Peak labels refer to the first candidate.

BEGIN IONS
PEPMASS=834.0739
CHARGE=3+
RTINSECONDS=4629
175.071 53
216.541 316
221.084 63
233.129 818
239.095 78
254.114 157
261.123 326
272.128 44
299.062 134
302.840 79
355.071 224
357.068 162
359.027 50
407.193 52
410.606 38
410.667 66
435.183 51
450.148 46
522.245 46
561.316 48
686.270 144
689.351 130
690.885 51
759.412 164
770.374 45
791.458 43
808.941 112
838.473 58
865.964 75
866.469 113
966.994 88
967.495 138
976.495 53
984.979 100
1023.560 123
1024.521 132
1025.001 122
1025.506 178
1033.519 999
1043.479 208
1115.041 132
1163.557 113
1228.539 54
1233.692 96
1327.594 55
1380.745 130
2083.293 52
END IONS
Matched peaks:
* 450.148 = y4
* 686.270 = y6 +HV
* 1043.479 = y9 +PIF
* 522.245 = y9++
* 1228.539 = y11 +NA
* 984.979 = y18++
* 1033.519 = y19++ +P
* 1115.041 = y20++ +Y
* 1163.557 = y21++ +P
* 175.071 = b2 +SS
* 272.128 = b3 +P
* 435.183 = b4 +Y
* 976.495 = b18++
* 1024.521 = y19-H2O++
* 1025.001 = y19-NH3++
* 254.114 = b3-H2O
* 967.495 = b18-H2O++
* 407.193 = a4
* 1025.506 = y19-NH3++ iso1
Peptide matches:
* SSPYPTDVARVVNAPIFHVNSDD [90%]
PTMs: none; Calculated mass: 2499.2030 Da; Precursor mass error: -1.3 ppm; Intensity explained: 43%; Source protein: 2-oxoglutarate dehydrogenase complex component E1 (Ogdh, Q60597); Position in protein: 457-479; Measured neutral mass: 2499.200 Da; Termini: one end was not made by the enzyme; Residues whose order the peaks leave open: T6-V12, N13-A14, P15-F17, N20-D23

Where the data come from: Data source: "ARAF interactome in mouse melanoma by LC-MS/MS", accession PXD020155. This sample is of Mus musculus origin. Sample details: strain: NRAS-mutated mouse melanoma cells; material: cultured melanoma cells; medium: HAM F-12 with 10% fetal bovine serum; extract: anti-ARAF immunoprecipitation, on-bead tryptic digest. Enzymatic digestion was performed using trypsin. Instrument: Q Exactive HF-X, HCD.